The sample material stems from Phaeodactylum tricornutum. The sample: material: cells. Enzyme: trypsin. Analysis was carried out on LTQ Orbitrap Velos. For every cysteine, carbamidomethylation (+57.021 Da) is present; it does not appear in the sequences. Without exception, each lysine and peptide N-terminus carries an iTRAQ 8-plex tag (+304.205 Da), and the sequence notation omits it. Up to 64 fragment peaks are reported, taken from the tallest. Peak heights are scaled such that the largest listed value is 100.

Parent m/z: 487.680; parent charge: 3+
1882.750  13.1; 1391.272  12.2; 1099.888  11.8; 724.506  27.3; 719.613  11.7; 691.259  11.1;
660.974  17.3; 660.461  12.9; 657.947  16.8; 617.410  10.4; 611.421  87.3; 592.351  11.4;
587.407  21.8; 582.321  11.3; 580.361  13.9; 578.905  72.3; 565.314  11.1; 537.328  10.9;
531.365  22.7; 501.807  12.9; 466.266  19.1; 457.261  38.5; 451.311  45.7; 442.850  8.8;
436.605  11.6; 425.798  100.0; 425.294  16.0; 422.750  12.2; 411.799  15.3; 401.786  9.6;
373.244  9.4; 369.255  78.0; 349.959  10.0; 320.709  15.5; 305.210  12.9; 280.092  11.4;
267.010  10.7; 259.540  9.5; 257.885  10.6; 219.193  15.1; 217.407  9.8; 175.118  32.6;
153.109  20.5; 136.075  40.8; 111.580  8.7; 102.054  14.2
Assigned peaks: y1 (175.118), y5 (611.421), y6 (724.506), b1^2+ (369.255), b2^2+ (425.798), b5^2+ (587.407), b5-NH3^2+ (578.905), whole tag (305.210)
Best hit: KIPIIIR
Certainty: 0.80
Observed mass: 1460.018 Da